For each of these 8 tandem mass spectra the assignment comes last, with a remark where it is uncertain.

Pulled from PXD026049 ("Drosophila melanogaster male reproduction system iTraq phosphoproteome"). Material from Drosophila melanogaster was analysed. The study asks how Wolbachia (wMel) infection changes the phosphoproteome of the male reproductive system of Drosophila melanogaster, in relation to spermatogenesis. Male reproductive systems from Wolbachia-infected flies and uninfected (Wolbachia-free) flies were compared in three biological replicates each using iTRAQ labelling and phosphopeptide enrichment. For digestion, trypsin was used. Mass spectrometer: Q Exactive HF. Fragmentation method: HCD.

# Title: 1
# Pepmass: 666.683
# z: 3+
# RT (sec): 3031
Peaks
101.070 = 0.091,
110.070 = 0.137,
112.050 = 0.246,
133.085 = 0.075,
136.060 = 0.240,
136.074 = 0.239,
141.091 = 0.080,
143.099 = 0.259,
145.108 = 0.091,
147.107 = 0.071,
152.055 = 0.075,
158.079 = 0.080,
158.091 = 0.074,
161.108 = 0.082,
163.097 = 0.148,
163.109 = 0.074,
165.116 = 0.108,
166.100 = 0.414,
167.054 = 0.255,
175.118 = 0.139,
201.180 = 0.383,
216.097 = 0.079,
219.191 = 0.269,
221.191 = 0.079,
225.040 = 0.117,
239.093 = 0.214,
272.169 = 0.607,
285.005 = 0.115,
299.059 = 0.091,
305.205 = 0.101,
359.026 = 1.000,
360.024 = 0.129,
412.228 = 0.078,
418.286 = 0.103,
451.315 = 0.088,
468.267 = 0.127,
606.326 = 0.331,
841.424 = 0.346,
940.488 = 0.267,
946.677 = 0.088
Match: (itraq8)-YASTNVLAAVPPGT(ph)PR [probable]
What each peak is:
136.07,immonium Y
158.09,y1-17
175.12,y1
272.17,y2
412.23,y4-98
468.27,b1
606.33,y6-98
841.42,b5
940.49,b6

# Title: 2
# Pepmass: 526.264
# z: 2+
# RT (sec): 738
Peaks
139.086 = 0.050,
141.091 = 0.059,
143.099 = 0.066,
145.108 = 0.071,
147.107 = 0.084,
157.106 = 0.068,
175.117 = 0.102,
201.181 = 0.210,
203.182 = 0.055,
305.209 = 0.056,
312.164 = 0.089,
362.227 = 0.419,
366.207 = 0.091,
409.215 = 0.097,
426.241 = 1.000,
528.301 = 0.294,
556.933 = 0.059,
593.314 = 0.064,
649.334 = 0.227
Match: (itraq8)-GPS(ph)PPGR [outside chance]
What each peak is:
175.12,y1
312.16,y3-17
362.23,b1
409.22,y4-17
426.24,y4
528.30,b3-98

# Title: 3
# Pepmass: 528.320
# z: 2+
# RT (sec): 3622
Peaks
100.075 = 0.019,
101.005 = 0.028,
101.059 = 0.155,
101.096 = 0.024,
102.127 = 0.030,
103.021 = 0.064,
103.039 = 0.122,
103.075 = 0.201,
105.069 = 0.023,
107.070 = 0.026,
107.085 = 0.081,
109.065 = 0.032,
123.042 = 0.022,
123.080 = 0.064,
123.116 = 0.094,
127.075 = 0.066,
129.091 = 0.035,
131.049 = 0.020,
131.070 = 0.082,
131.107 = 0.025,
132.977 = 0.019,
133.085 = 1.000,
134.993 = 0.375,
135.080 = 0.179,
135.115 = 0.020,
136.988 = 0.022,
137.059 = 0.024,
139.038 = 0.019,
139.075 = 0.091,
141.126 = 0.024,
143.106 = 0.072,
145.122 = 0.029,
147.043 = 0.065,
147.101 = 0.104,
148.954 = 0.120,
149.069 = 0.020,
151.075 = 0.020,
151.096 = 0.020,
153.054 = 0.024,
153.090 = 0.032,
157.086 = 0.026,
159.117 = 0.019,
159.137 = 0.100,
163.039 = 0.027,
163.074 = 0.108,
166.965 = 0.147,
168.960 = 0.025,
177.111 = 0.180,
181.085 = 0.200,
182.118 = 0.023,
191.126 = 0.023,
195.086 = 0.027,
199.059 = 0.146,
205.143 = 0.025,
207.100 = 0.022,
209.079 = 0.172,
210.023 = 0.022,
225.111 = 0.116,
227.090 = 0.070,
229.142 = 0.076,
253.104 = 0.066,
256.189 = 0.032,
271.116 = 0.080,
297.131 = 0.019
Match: none found

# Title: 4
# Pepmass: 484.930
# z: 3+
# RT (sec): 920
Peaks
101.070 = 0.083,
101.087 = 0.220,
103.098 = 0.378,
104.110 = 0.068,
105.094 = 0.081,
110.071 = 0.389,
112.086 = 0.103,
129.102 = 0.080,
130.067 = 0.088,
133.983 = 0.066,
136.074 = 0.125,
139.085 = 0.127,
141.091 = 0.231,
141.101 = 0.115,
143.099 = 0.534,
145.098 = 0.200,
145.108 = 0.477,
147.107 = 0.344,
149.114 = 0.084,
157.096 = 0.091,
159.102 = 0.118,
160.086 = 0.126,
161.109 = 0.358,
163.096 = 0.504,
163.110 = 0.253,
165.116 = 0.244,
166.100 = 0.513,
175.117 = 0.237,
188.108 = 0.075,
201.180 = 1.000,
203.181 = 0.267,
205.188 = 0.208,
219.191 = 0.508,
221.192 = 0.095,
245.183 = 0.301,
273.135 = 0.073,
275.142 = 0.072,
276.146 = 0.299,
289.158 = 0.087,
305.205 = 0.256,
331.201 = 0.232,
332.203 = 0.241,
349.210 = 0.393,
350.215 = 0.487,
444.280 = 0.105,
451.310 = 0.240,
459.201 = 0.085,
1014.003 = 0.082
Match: unknown

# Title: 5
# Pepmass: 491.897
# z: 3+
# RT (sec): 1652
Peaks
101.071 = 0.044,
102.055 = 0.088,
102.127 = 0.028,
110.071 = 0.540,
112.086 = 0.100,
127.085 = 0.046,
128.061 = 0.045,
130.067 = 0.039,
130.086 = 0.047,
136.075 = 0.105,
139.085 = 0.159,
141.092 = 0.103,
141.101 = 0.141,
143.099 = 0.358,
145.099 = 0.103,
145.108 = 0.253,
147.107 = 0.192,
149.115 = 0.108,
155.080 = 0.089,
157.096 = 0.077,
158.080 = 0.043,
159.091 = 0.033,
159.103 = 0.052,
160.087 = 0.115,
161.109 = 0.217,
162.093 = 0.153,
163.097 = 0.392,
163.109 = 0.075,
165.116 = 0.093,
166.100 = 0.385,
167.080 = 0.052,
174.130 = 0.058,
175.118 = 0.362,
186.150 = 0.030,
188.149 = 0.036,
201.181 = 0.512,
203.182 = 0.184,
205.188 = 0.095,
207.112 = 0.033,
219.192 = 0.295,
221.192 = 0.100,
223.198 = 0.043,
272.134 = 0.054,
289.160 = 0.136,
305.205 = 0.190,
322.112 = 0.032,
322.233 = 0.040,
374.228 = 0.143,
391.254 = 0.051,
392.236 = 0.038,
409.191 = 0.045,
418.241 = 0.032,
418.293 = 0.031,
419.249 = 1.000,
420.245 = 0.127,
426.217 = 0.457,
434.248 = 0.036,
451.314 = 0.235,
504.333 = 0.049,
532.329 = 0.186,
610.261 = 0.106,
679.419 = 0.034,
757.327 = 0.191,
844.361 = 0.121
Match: (itraq8)-NLSFS(ph)DHNR [uncertain]
What each peak is:
110.07,immonium H
112.09,immonium R-17
175.12,y1
272.13,y2-17
289.16,y2
391.25,a1
409.19,y3-17
419.25,b1
426.22,y3
532.33,b2
610.26,y5-98
757.33,y6-98
844.36,y7-98

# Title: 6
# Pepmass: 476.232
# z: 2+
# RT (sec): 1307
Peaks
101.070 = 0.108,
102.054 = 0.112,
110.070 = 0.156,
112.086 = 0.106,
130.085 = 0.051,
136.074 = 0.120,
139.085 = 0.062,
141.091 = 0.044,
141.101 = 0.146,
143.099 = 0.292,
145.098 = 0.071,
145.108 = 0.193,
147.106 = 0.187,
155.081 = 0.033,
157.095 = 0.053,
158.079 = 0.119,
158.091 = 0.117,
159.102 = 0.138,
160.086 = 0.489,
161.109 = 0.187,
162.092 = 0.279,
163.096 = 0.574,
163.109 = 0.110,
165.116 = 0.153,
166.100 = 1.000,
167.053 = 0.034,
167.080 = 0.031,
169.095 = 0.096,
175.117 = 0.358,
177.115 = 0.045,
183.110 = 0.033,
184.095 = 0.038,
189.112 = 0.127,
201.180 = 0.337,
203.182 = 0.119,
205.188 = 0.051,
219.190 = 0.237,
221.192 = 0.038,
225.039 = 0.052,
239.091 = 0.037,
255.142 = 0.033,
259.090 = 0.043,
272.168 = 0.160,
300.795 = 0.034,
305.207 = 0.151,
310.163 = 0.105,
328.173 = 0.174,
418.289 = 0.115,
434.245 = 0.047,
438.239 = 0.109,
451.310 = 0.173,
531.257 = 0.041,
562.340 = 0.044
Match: not identified

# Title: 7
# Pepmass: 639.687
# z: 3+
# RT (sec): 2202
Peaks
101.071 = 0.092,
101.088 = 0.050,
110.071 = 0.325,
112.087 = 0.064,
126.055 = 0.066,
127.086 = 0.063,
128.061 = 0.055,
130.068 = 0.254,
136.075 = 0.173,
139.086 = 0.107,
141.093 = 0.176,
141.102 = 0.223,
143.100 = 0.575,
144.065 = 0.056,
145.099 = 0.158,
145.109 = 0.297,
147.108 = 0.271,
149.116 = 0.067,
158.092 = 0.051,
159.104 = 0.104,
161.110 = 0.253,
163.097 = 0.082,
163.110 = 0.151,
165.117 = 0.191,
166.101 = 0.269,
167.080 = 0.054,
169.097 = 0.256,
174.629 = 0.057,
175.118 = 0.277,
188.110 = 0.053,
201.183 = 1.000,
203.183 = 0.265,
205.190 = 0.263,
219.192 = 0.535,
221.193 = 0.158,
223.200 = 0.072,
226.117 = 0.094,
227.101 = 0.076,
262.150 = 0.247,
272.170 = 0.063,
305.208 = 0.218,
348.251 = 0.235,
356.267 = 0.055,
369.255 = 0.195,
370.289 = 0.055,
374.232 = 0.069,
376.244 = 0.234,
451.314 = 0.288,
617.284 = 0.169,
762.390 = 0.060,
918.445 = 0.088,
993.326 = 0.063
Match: (itraq8)-K(itraq8)FDSLTPEESR [favoured]
What each peak is:
112.09,immonium R-17
158.09,y1-17
175.12,y1
262.15,y2
305.21,intact tag
369.26,b1^2
617.28,y5
918.45,y8

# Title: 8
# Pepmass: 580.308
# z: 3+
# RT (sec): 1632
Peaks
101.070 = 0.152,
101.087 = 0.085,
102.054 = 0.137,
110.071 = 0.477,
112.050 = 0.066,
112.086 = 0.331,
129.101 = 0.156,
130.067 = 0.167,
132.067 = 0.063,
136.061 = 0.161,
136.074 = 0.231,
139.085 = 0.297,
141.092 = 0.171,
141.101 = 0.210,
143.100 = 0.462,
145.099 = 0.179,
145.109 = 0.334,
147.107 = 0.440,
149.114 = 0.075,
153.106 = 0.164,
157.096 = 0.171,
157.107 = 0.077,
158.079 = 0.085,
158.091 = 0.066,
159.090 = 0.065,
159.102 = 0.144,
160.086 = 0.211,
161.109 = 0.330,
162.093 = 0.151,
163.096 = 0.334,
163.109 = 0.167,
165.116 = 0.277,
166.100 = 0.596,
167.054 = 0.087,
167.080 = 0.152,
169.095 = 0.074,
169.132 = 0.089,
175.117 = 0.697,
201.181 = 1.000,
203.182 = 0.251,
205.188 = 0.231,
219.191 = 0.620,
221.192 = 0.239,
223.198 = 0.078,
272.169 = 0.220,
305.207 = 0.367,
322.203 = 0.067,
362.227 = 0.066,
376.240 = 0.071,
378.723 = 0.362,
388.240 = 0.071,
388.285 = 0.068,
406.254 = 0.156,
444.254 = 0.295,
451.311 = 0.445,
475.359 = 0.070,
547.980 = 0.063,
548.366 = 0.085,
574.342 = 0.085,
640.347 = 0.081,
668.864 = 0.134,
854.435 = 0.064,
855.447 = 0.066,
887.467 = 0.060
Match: (itraq8)-TVS(ph)PVDVGRPATR [uncertain]
What each peak is:
112.09,immonium R-17
157.11,y1-18
158.09,y1-17
175.12,y1
378.72,y7^2
406.25,b1
444.25,y4
574.34,b3-98
640.35,y6-17
854.44,y8-17